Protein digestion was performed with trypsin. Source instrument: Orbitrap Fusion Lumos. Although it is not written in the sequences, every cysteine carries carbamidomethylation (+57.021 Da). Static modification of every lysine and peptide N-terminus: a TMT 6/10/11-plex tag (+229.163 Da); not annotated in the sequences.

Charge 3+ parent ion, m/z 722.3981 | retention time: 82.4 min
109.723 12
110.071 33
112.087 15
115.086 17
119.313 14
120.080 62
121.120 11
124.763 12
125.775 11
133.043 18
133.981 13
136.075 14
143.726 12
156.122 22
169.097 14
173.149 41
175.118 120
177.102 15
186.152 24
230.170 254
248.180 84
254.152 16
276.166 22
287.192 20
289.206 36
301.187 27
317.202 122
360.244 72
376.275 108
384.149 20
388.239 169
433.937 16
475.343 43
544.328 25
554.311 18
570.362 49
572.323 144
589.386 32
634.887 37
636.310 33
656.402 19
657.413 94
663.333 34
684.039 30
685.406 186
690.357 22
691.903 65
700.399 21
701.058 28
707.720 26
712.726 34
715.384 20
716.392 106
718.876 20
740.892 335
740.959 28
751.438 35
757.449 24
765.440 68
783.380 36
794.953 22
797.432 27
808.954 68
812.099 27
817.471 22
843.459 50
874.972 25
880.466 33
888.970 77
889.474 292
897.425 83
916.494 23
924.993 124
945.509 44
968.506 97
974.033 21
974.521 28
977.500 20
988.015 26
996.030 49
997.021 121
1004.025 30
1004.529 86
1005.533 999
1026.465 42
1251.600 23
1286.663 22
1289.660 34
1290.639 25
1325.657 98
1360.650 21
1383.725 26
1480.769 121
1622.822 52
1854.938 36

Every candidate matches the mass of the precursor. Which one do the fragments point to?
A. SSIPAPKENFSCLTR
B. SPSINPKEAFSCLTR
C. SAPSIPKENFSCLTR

The peptide is SAPSIPKENFSCLTR (C).

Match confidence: 99%
Peak labels:
y1	175.118
y2	276.166
y5	636.310
y6	783.380
y7	897.425
y8	1026.465
y9	1383.725
y10	1480.769
y10^2+	740.892
y11^2+	797.432
y13^2+	889.474
y14^2+	924.993
b1	317.202
b2	388.239
b4	572.323
b5	685.406
b7^2+	570.362
b8^2+	634.887
b9^2+	691.903
b10^2+	765.440
b11^2+	808.954
b12^2+	888.970
b13^2+	945.509
b14^2+	996.030
b4-H2O	554.311
a1	289.206
a2	360.244
a4	544.328
a5	657.413
precursor-H2O^3+	716.392
int AP	169.097
immonium R-NH3	112.087
immonium F	120.080
immonium C(cam)	133.043
tag ion	230.170